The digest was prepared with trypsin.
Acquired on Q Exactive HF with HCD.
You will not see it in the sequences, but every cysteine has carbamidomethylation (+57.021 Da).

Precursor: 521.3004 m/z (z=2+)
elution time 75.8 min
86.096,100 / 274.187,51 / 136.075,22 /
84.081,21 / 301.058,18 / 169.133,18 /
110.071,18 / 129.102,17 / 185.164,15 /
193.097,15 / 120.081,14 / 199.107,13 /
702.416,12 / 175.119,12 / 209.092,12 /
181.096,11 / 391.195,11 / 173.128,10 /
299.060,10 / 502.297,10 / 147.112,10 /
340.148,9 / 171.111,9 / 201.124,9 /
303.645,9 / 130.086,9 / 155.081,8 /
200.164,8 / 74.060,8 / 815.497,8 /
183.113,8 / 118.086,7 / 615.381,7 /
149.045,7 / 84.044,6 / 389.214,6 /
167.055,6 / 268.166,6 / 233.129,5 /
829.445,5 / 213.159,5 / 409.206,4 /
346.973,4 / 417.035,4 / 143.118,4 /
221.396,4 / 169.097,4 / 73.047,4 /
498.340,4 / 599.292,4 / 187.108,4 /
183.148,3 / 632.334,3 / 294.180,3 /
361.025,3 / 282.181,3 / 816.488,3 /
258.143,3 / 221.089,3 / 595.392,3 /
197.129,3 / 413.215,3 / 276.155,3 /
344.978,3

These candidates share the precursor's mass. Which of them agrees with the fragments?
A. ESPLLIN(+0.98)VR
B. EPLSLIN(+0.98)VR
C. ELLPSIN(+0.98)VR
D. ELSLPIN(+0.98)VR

Answer: B
b and y ions with a match: 5 for A, 7 for B, 4 for C and 4 for D.

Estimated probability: 99%
Annotation:
175.119 y1
274.187 y2
389.214 y3
502.297 y4
615.381 y5
702.416 y6
815.497 y7
209.092 b2-H2O
409.206 b4-H2O
199.107 a2
84.044 immonium E-H2O
86.096 immonium L/I